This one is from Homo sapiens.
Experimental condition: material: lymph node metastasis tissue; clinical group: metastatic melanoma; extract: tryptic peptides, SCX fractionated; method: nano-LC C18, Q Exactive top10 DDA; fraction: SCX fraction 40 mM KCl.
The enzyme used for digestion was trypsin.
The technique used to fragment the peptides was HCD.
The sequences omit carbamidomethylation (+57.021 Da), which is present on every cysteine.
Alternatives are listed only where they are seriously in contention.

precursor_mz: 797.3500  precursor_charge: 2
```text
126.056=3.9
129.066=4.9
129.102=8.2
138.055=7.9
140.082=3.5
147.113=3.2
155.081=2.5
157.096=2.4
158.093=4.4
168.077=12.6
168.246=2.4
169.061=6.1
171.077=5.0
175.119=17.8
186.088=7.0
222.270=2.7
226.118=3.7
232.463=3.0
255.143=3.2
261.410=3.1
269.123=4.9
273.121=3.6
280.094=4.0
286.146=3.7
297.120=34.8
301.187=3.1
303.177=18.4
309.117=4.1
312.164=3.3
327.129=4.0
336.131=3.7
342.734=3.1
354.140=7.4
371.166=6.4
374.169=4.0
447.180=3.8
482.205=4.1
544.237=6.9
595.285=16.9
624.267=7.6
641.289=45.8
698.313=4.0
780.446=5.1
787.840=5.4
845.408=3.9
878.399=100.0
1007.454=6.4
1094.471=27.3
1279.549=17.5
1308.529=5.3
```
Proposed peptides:
* QGQGQSEPGEYEQR via the M+1 peak (confidence 0.90)
Formula: C64H97N21O27
Theoretical neutral mass: 1591.6863 Da
Cleavages seen: 9 of 13
From protein: Cell surface glycoprotein MUC18 (MCAM, P43121)
Location: 78-91
Taxon: Homo sapiens
Residues whose order the peaks leave open: Q1-G2, P8-E10, Y11-E12
Matched peaks:
```text
126.056=3.9 n/a
129.066=4.9 n/a
129.102=8.2 n/a
138.055=7.9 n/a
140.082=3.5 n/a
147.113=3.2 n/a
155.081=2.5 internal PG
157.096=2.4 n/a
158.093=4.4 a2
168.077=12.6 b2-H2O
168.246=2.4 n/a
169.061=6.1 b2-NH3
171.077=5.0 n/a
175.119=17.8 y1
186.088=7.0 b2
222.270=2.7 n/a
226.118=3.7 n/a
232.463=3.0 n/a
255.143=3.2 n/a
261.410=3.1 n/a
269.123=4.9 n/a
273.121=3.6 internal GQS
280.094=4.0 n/a
286.146=3.7 a3
297.120=34.8 b3-NH3
301.187=3.1 n/a
303.177=18.4 y2
309.117=4.1 n/a
312.164=3.3 n/a
327.129=4.0 n/a
336.131=3.7 n/a
342.734=3.1 n/a
354.140=7.4 b4-NH3
371.166=6.4 b4
374.169=4.0 n/a
447.180=3.8 n/a
482.205=4.1 b5-NH3
544.237=6.9 n/a
595.285=16.9 y4
624.267=7.6 n/a
641.289=45.8 n/a
698.313=4.0 n/a
780.446=5.1 n/a
787.840=5.4 parent-H2O²⁺
845.408=3.9 n/a
878.399=100.0 y7
1007.454=6.4 y8
1094.471=27.3 y9
1279.549=17.5 y11
1308.529=5.3 n/a
```